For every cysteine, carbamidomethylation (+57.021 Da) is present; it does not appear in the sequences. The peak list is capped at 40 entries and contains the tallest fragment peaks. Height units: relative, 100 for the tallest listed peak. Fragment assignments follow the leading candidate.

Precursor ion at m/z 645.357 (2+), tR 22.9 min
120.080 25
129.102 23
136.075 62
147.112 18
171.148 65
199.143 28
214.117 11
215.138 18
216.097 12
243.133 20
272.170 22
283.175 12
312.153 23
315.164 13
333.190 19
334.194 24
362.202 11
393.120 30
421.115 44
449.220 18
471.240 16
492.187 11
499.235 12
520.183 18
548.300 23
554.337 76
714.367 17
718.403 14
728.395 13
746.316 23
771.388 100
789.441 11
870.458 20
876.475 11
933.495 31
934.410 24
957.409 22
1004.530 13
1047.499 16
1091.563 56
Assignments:
147.112,y1 +K
362.202,y4 +GSA
548.300,y6 +SV
718.403,y8 +AV
789.441,y9 +A
876.475,y10 +S
933.495,y11 +G
1004.530,y12 +A
1091.563,y13 +S
199.143,b2 +VV
129.102,y1-H2O
171.148,a2
216.097,internal SAG
315.164,internal VSAG
Rank 1: VVSAGSAAVSVGSAK (0.99)
Modifications: none; Share of listed intensity explained: 32%; From protein: Sperm flagellar protein 2-like (LOC116297120, A0A6P8I0A0); Neutral mass: 1288.699 Da; Residues whose order the peaks leave open: A8-V9, S10-V11, G12-A14

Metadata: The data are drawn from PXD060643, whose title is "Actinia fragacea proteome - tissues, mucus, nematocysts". Sampled organism(s): Actinia fragacea. Experimental condition: extract: SDT buffer protein extract, trypsin digest. Proteins were cut into peptides with trypsin. Spectrometer: Q Exactive HF.